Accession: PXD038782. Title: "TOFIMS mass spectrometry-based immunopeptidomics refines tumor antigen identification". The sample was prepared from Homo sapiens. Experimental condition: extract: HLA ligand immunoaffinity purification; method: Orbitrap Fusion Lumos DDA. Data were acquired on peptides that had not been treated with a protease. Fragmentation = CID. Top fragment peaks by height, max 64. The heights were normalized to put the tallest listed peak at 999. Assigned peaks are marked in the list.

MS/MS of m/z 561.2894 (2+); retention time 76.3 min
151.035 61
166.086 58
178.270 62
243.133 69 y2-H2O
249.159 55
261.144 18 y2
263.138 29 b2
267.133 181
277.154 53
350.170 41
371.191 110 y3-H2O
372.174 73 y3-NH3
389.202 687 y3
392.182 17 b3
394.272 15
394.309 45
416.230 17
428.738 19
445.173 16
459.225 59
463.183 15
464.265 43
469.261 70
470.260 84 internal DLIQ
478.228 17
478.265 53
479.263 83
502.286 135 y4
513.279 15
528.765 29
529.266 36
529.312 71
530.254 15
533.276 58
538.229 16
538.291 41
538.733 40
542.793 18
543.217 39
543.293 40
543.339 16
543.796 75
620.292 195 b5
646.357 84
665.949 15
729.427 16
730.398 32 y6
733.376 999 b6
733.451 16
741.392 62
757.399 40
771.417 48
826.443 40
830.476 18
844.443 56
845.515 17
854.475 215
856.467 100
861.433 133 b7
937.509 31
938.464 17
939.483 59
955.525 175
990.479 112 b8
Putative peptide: VYEDLIQEL 99%
Mods: none
Formula: C51H80N10O18
Calculated monoisotopic mass: 1120.5652 Da
Precursor error: -0.9 ppm
Bond coverage: 6 of 8
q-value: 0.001
Protein's organism: Homo sapiens
Precursor neutral mass: 1120.564 Da
Stretches of unproven order: V1-Y2, D4-L5
Looks chimeric with: EYTSILHLF/2 at m/z 561.80, with y1 = 166.09 | y3 = 416.23 | y4 = 529.31 | y6 = 729.43 | y7 = 830.48